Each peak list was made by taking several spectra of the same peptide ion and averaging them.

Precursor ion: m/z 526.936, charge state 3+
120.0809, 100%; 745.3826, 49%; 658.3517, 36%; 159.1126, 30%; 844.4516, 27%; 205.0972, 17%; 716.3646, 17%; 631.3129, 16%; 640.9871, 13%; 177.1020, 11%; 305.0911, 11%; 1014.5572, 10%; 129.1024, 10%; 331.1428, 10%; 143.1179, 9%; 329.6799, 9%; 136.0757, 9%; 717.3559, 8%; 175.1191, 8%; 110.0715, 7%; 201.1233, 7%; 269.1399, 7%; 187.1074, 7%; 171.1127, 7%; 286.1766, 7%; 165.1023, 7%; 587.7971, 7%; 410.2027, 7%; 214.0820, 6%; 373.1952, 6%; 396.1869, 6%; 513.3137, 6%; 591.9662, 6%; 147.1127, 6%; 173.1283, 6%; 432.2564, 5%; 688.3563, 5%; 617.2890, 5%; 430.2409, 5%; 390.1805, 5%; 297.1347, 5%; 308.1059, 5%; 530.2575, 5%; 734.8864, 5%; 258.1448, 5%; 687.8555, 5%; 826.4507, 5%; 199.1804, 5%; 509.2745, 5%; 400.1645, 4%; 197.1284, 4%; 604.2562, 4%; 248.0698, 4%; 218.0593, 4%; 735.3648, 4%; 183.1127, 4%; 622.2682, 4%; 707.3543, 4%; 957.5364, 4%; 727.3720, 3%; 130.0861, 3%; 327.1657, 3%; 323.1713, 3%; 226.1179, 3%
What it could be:
1. FGLSC[Carbamidomethyl]GLVSPEREK - 99%
Intensity explained: 73%
Bond coverage: 11 of 13
Ions assigned: 147.11: y1, 432.26: y3, 658.35: y5, 329.68: y5++, 745.38: y6, 373.20: y6++, 844.45: y7, 957.54: y8, 1014.56: y9, 587.80: y10++, 631.31: y11++, 687.86: y12++, 716.36: y13++, 205.10: b2, 622.27: b6, 129.10: y1-H2O, 130.09: y1-NH3, 258.14: y2-H2O, 727.37: y6-H2O, 707.35: y13-H2O++, 604.26: b6-H2O, 177.10: a2, 143.12: internal GL-CO, 159.11: internal VS-CO, 171.11: internal GL, 173.13: internal LS-CO, 183.11: internal LS-H2O, 187.11: internal VS, 201.12: internal LS, 218.06: internal C[Carbamidomethyl]G, 248.07: internal SC[Carbamidomethyl], 305.09: internal SC[Carbamidomethyl]G, 331.14: internal C[Carbamidomethyl]GL, 120.08: immonium F, 688.36: y12++ iso1

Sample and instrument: Sample organism: Escherichia coli. The technique used to fragment the peptides was HCD.